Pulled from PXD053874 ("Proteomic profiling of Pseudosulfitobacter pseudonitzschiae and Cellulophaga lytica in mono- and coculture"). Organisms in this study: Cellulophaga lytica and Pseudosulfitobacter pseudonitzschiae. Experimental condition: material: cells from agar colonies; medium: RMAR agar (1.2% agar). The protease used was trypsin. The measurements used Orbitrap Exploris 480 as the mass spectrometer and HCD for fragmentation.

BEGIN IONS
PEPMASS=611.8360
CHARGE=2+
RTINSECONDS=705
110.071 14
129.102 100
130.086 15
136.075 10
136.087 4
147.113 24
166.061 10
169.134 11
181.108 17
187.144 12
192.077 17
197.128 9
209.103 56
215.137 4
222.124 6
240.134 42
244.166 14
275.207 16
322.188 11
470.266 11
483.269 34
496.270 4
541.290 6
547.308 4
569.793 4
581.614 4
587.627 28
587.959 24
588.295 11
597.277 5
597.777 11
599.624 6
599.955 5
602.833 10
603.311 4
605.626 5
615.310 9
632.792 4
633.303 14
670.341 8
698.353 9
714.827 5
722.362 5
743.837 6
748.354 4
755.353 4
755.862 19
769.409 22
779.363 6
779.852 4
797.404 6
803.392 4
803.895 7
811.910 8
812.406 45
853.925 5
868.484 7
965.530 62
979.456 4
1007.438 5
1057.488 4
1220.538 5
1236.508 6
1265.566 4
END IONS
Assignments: y1 147.113; y2 244.166; y4 470.266; y6 670.341; y7 769.409; y8 868.484; y9 965.530; y9(2+) 483.269; y1-H2O 129.102; y1-NH3 130.086; b2-H2O 240.134; prec-H2O(2+) 602.833
Interpretation: EKPVVEAPEPK - probable
PTMs: none
Precursor error: -2.5 ppm
Intensity explained: 41%
Cleavages seen: 7 of 10
Observed mass: 1221.657 Da